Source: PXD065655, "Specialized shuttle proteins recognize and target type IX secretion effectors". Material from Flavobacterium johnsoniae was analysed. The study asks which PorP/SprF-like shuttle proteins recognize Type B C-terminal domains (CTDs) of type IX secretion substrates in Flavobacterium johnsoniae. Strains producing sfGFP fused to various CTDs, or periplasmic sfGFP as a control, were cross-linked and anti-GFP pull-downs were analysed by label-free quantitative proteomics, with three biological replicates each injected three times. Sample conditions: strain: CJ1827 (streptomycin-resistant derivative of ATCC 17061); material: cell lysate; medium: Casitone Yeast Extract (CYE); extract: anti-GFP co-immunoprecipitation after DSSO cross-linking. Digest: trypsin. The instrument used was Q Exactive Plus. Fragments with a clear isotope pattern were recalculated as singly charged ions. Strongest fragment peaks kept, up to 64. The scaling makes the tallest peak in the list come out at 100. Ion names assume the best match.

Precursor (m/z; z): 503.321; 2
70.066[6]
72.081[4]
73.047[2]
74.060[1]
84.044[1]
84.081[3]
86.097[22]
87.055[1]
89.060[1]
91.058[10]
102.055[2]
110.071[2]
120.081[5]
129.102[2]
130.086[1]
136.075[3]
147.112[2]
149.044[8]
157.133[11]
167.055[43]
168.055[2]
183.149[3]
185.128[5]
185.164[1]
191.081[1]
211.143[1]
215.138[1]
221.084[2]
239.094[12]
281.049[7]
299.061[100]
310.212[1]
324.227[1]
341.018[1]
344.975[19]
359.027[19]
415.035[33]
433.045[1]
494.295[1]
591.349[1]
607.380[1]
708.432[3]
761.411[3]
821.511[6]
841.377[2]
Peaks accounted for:
- y1 +K, 147.112
- y4 +IYA, 494.295
- y5 +L, 607.380
- y6 +T, 708.432
- y7 +L, 821.511
- b2 +AI, 185.128
- y1-H2O, 129.102
- y1-NH3, 130.086
- a2, 157.133
- T immonium, 74.060
- K-NH3 immonium, 84.081
- L/I immonium, 86.097
- Y immonium, 136.075
Possible sequences:
  AILTLIYAK [0.99]
Mods: none; Formula: C49H84N10O12; Theoretical neutral mass: 1004.6270 Da; Protein's organism: Flavobacterium johnsoniae; Order taken from the database: A1-I2, I6-A8